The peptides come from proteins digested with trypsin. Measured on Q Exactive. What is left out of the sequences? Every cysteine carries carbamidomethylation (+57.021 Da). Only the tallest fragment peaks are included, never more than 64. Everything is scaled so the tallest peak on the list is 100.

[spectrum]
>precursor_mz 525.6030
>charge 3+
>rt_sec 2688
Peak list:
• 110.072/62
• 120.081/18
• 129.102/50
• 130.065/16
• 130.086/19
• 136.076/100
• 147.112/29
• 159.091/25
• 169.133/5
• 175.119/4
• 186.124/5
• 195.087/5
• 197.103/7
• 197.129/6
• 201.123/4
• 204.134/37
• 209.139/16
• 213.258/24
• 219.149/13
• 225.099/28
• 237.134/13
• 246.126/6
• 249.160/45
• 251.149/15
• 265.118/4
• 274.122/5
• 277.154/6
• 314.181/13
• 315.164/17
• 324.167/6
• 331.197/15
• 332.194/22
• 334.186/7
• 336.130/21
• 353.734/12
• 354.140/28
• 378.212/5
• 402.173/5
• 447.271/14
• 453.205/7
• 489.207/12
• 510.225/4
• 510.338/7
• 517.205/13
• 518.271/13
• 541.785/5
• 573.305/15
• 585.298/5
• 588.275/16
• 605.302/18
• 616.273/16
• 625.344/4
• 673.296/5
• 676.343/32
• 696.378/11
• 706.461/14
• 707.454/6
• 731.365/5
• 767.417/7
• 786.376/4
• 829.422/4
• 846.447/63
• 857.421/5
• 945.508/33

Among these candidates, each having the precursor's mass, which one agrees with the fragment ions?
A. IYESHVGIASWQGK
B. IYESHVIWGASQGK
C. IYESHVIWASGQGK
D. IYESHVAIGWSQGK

(A)
Looking at matched b and y ions, we get 13 for A, 9 for B, 9 for C and 10 for D.

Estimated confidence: 99%
Fragment annotation:
110.072	immonium H
129.102	y1-H2O
130.086	y1-NH3
136.076	immonium Y
147.112	y1
159.091	immonium W
186.124	y2-H2O
197.103	int SH-CO
204.134	y2
209.139	int HV-CO
225.099	int SH
237.134	int HV
249.160	a2
277.154	b2
314.181	y3-H2O
315.164	y3-NH3
324.167	int SHV
332.194	y3
336.130	int ESH-H2O
354.140	int ESH
402.173	int SWQ
453.205	int ESHV
517.205	int YESH
518.271	y4
541.785	y10++
585.298	y11++
588.275	y5-NH3
605.302	y5
676.343	y6
731.365	y13++
786.376	b7
829.422	y8-NH3
846.447	y8
945.508	y9
Further peaks fit a co-eluting peptide: VFIHGAAATPVHLIK, charge 3, m/z 525.31; its peaks: y4 510.338, b6 625.344, b7 696.378, y6 706.461, b8 767.417